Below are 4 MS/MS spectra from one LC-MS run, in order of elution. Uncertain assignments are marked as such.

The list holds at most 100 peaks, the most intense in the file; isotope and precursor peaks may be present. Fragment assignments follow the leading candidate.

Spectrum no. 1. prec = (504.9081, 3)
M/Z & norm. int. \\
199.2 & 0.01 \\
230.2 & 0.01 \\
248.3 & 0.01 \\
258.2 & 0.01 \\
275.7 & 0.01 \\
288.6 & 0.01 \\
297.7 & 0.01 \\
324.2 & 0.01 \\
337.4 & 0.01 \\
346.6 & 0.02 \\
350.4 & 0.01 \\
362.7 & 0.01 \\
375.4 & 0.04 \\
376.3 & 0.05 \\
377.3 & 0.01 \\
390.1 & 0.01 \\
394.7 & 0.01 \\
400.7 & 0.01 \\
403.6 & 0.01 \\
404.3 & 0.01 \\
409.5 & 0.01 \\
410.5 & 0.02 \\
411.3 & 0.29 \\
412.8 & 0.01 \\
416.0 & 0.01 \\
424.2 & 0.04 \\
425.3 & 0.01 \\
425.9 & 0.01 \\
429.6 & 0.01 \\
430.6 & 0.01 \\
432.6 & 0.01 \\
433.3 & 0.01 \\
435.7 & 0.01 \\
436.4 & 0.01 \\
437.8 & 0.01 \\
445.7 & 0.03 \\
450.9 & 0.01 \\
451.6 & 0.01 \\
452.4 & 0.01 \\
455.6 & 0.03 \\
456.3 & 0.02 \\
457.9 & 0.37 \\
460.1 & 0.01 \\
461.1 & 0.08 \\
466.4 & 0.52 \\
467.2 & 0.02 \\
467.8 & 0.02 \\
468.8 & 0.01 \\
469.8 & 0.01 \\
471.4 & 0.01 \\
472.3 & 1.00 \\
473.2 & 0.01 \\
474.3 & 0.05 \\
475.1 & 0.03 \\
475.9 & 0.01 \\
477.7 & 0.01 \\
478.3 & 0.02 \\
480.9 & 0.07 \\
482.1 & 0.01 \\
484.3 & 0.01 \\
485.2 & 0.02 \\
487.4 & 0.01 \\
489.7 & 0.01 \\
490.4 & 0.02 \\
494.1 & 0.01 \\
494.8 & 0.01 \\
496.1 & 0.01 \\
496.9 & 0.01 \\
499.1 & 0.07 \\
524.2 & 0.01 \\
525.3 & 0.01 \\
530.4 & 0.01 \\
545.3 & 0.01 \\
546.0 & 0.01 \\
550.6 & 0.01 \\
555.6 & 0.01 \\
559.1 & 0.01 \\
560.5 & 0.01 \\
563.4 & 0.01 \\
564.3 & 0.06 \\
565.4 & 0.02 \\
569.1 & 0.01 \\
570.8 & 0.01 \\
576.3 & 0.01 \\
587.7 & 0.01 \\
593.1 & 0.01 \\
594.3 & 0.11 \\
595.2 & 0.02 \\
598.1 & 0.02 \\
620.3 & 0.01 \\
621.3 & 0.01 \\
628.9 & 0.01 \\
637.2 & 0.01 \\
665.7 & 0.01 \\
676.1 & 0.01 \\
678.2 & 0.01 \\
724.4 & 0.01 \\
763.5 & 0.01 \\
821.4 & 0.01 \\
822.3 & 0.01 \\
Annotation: 376.3 (y1), 377.3 (y1 iso1), 411.3 (y5++), 424.2 (b2), 425.3 (b2 iso1), 445.7 (y6-H3PO4++), 466.4 (b6-H2O++), 472.3 (precursor-H3PO4+++), 499.1 (precursor-H2O+++), 564.3 (y3), 565.4 (y3 iso1), 594.3 (b4-H3PO4), 595.2 (b4-H3PO4 iso1)
Likeliest peptide: (+229.16)-GHTS(+79.97)PC(+57.02)GMK(+229.16) (90%)
Measured neutral mass: 1511.702 Da

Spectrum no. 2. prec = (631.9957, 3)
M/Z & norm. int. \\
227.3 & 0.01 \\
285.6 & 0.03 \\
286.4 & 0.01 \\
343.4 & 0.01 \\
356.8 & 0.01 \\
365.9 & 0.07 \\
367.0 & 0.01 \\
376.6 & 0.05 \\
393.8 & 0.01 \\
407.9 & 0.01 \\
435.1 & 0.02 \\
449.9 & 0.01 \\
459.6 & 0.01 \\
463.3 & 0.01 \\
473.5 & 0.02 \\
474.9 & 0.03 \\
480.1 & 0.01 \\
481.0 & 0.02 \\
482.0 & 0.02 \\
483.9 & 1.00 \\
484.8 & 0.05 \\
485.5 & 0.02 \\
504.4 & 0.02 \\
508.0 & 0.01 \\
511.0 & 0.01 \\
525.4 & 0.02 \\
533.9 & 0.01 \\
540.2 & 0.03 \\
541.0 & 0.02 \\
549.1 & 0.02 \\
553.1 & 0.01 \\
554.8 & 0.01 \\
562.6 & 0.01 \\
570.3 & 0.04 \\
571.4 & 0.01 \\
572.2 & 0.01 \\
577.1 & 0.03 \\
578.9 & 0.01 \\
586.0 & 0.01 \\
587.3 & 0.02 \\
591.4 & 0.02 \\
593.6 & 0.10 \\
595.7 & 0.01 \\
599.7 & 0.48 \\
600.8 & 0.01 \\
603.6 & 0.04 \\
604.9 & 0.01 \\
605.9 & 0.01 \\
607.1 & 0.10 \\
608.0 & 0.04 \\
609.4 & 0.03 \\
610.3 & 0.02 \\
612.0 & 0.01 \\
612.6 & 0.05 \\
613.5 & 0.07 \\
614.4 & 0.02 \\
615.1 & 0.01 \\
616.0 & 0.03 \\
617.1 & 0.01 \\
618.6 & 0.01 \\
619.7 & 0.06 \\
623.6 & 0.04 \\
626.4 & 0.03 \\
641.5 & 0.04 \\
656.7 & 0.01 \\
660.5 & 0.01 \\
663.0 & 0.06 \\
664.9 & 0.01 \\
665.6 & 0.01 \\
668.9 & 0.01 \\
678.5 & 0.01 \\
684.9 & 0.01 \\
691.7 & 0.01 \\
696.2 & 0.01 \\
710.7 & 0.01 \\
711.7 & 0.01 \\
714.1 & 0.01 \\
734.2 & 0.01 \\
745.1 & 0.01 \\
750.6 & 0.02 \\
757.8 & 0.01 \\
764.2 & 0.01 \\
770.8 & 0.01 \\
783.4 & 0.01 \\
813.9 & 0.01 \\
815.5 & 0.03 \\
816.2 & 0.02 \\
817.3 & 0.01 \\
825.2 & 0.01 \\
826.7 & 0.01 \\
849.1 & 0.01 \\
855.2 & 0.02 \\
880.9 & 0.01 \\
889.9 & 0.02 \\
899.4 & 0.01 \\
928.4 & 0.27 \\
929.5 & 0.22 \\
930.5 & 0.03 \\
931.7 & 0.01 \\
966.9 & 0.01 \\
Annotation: 483.9 (y6++), 570.3 (b3-NH3), 571.4 (b3-NH3 iso1), 599.7 (precursor-H3PO4+++), 663.0 (y10-H3PO4++), 815.5 (b5), 928.4 (b6)
Likeliest peptide: (+229.16)-QNDVEIPS(+79.97)PTQK(+229.16) (85%); (+229.16)-QNDVEIPSPT(+79.97)QK(+229.16) (10%)
These differ only in where the modification sits.
Measured neutral mass: 1892.965 Da

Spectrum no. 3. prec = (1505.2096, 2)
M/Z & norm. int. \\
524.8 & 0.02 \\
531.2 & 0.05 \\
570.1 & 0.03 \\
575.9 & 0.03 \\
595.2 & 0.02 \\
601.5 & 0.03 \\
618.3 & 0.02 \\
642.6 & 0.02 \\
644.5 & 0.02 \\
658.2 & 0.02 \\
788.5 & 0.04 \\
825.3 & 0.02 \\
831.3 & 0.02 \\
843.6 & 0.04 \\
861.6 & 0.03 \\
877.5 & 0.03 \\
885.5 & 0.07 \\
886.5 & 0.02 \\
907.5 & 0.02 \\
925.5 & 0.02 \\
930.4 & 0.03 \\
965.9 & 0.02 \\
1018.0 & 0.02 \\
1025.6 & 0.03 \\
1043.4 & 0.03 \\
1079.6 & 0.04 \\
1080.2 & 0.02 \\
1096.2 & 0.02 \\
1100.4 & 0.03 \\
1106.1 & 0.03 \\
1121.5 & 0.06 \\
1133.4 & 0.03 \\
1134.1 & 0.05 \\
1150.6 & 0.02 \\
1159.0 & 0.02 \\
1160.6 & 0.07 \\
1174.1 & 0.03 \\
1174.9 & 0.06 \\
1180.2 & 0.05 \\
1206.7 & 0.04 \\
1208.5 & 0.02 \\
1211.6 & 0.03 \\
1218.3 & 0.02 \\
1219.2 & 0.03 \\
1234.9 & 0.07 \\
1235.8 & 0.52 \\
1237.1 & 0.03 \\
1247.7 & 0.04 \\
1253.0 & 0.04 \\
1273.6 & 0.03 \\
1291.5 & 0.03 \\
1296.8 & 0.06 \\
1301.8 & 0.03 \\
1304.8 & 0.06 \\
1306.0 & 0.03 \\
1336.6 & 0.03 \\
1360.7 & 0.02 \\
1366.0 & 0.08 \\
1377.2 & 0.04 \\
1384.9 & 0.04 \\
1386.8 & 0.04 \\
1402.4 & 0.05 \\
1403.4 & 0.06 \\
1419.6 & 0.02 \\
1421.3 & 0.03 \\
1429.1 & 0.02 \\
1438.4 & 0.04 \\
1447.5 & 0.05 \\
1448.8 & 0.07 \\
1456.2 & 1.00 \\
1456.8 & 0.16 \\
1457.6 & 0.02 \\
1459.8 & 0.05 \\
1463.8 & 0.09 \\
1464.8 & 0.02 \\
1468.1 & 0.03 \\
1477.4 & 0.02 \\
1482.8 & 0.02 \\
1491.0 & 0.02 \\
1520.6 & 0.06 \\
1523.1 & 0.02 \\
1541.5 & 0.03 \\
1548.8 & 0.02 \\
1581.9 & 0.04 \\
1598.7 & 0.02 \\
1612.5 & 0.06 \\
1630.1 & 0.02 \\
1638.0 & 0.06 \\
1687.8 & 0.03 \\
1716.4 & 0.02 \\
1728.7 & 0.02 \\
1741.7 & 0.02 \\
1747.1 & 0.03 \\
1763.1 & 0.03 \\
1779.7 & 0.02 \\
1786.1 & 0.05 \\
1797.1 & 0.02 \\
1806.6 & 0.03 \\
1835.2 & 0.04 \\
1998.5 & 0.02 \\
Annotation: 531.2 (b4), 618.3 (a5), 788.5 (y5), 885.5 (y6), 886.5 (y6 iso1), 930.4 (b8-H2O), 1043.4 (b9-H2O), 1160.6 (b10), 1235.8 (y9), 1304.8 (y10-H3PO4), 1306.0 (y10-H3PO4 iso1), 1456.2 (precursor-H3PO4++), 1491.0 (y12-H3PO4)
Likeliest peptide: (+42.01)-MEDIDQSSLVSSSADS(+79.97)PPRPPPAFK(+229.16) (95%)
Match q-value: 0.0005
Measured neutral mass: 3008.405 Da

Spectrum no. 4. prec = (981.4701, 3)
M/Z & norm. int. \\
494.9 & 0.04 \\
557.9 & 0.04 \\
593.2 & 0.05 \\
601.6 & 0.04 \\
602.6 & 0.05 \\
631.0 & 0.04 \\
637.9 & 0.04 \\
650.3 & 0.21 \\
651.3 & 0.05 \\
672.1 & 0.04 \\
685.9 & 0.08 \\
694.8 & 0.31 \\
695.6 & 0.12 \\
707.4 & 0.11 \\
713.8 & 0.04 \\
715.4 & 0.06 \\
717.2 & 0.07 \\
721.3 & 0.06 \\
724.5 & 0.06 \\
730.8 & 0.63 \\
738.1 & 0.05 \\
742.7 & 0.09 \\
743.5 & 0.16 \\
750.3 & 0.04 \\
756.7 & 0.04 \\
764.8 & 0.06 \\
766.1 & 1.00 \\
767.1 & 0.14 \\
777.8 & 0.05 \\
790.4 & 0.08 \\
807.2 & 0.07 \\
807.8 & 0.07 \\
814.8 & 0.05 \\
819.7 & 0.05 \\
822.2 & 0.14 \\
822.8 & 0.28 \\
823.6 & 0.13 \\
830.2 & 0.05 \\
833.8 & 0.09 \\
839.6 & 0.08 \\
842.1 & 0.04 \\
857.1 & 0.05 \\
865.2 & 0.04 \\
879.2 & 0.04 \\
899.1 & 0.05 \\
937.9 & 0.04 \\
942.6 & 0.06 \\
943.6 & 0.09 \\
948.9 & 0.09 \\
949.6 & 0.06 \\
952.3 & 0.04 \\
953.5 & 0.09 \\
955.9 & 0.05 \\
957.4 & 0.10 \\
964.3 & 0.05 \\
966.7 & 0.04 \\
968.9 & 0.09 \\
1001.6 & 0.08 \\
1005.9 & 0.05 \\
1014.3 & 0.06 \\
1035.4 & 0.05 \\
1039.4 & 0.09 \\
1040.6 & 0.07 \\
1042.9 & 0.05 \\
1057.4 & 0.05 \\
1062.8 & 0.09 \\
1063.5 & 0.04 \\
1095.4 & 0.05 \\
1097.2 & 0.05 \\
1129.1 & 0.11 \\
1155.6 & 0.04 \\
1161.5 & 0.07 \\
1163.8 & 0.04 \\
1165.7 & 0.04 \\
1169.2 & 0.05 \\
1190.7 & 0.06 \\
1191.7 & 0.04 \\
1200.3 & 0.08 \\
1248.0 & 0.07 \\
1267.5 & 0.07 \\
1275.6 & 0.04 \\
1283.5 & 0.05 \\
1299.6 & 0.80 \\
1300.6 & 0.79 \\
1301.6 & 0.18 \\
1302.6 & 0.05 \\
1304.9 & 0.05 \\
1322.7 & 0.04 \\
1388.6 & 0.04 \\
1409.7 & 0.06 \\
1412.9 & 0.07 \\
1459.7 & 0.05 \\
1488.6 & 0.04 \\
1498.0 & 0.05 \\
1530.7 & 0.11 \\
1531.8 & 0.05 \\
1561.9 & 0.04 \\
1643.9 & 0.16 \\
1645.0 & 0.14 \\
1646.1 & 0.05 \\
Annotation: 650.3 (y11++), 694.8 (b11++), 730.8 (b12++), 742.7 (y13++), 743.5 (b5), 766.1 (b13++), 822.8 (b14++), 948.9 (precursor-H3PO4+++), 1035.4 (y9), 1161.5 (b9), 1275.6 (b10), 1299.6 (y11), 1300.6 (y11 iso1), 1388.6 (b11), 1459.7 (b12), 1530.7 (b13), 1531.8 (b13 iso1), 1643.9 (b14), 1645.0 (b14 iso1)
Likeliest peptide: (+229.16)-EPTSVSDSENIAAIPS(+79.97)PVTSPVLS(+79.97)R (75%); (+229.16)-EPTSVSDSENIAAIPS(+79.97)PVTS(+79.97)PVLSR (20%)
These differ only in where the modification sits.
Measured neutral mass: 2941.388 Da

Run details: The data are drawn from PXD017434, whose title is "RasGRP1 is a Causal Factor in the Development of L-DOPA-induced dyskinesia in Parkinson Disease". Sample organism: Mus musculus. The study asks how striatal RasGRP1 contributes to L-DOPA-induced dyskinesia in a 6-hydroxydopamine lesioned mouse model of Parkinson disease. Striatum from wild type and RasGRP1 knockout mice treated with L-DOPA was analysed by TMT-labelled phosphoproteomics, with both genotypes multiplexed in each plex. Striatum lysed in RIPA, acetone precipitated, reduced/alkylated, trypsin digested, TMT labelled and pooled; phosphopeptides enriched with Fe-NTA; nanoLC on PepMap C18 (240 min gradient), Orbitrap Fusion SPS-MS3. Experimental condition: material: striatum; treatment: L-DOPA; extract: phosphopeptide enrichment (Fe-NTA). The proteins were cleaved with trypsin. How were the spectra acquired? On Orbitrap Fusion, using CID. Fragment tolerance: 0.5 m/z.